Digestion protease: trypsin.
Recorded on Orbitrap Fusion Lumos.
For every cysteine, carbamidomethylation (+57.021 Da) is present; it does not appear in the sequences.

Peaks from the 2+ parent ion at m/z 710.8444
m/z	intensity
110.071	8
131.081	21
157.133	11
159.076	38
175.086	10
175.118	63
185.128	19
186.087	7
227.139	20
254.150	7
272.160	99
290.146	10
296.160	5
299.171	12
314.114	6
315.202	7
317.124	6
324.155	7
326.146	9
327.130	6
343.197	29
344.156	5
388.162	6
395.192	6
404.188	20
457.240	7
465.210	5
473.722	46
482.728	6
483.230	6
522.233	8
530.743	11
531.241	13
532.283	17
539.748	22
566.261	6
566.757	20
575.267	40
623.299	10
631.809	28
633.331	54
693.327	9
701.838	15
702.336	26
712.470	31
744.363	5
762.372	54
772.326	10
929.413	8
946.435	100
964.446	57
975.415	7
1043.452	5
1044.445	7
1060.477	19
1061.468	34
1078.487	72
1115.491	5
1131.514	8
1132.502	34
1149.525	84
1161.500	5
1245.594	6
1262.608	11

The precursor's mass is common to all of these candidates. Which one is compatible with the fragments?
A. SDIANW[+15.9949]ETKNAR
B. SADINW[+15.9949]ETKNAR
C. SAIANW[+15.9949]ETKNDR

Choice C, SAIANW[+15.9949]ETKNDR.

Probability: 90%
Ion assignments: 175.118 y1 | 290.146 y2 | 404.188 y3 | 532.283 y4 | 633.331 y5 | 762.372 y6 | 964.446 y7 | 482.728 y7^2 | 1078.487 y8 | 539.748 y8^2 | 1149.525 y9 | 575.267 y9^2 | 1262.608 y10 | 631.809 y10^2 | 159.076 b2 | 272.160 b3 | 343.197 b4 | 457.240 b5 | 744.363 y6-H2O | 946.435 y7-H2O | 473.722 y7-H2O^2 | 1060.477 y8-H2O | 1061.468 y8-NH3 | 530.743 y8-H2O^2 | 1131.514 y9-H2O | 1132.502 y9-NH3 | 566.261 y9-H2O^2 | 566.757 y9-NH3^2 | 1245.594 y10-NH3 | 623.299 y10-NH3^2 | 254.150 b3-H2O | 131.081 a2 | 315.202 a4 | 701.838 precursor-H2O^2 | 702.336 precursor-NH3^2 | 157.133 internal-AI-CO | 185.128 internal-AI | 186.087 internal-AN | 299.171 internal-IAN | 317.124 internal-NW[+15.9949] | 388.162 internal-ANW[+15.9949] | 483.230 y7^2 isotope | 531.241 y8-H2O^2 isotope